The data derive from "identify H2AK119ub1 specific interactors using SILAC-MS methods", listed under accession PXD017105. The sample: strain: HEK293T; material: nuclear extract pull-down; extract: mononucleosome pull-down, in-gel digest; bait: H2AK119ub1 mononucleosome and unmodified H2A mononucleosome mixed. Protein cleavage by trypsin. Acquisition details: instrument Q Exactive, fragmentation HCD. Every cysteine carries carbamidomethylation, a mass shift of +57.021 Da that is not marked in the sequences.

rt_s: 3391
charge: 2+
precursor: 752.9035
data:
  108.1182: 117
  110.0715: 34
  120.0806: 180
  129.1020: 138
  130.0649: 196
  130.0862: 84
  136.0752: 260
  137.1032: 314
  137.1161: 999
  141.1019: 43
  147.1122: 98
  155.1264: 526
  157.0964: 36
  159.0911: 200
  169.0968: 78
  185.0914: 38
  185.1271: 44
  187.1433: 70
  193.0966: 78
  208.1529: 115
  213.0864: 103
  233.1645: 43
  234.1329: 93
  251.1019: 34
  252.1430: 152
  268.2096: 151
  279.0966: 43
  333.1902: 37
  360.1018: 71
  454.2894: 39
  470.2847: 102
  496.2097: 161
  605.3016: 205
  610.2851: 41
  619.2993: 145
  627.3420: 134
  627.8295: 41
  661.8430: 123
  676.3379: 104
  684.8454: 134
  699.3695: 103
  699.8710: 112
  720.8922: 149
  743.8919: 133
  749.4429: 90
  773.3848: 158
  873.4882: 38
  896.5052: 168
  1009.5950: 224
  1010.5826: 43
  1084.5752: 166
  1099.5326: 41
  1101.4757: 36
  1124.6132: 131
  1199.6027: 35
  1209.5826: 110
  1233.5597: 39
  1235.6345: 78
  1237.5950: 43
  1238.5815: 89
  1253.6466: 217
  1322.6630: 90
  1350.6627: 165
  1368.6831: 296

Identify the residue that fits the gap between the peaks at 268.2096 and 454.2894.
The observed gap, 186.0798, agrees with the residue mass of tryptophan (W), 186.0793.

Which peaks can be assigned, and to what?
- y1 +K[+8.0142], 155.1264
- y2 +L, 268.2096
- y3 +W, 454.2894
- y5 +R[+10.0083]E, 749.4429
- y6 +F, 896.5052
- y7 +L, 1009.5950
- y8 +D, 1124.6132
- y9 +E, 1253.6466
- y9++, 627.3420
- y10 +D, 1368.6831
- y10++, 684.8454
- b2 +K[+8.0142]D, 252.1430
- b4 +ED, 496.2097
- b9, 1237.5950
- b9++, 619.2993
- b10 +L, 1350.6627
- y1-H2O, 137.1161
- y9-H2O, 1235.6345
- y10-NH3++, 676.3379
- b2-H2O, 234.1329
- b9-H2O++, 610.2851
- prec-H2O++, 743.8919
- int. DED, 360.1018
- imm. F, 120.0806
- imm. W, 159.0911

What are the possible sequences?
K[+8.0142]DEDLFR[+10.0083]EWLK[+8.0142], very high